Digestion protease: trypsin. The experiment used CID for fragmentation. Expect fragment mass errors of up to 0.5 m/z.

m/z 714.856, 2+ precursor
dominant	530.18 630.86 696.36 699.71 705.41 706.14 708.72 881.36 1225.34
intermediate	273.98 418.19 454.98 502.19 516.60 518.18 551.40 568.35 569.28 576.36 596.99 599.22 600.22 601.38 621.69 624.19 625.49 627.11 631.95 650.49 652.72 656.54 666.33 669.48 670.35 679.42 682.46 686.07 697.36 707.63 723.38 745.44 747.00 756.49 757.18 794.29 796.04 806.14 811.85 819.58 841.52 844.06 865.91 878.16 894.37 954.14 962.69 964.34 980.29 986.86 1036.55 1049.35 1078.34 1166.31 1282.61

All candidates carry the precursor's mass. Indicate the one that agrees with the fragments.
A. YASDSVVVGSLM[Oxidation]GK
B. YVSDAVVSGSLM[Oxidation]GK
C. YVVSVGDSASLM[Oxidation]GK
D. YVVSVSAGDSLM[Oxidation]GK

Answer: D
Ion matches (b and y): 7 for A, 8 for B, 8 for C and 12 for D.

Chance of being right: 0.99
Interpreted peaks: 551.40 [y5], 666.33 [y6 +D], 723.38 [y7 +G], 794.29 [y8 +A], 881.36 [y9 +S], 980.29 [y10 +V], 1078.34 [b11], 1225.34 [b12 +M[Oxidation]], 1282.61 [b13 +G], 530.18 [b5-H2O], 745.44 [b8-H2O], 705.41 [parent-H2O++]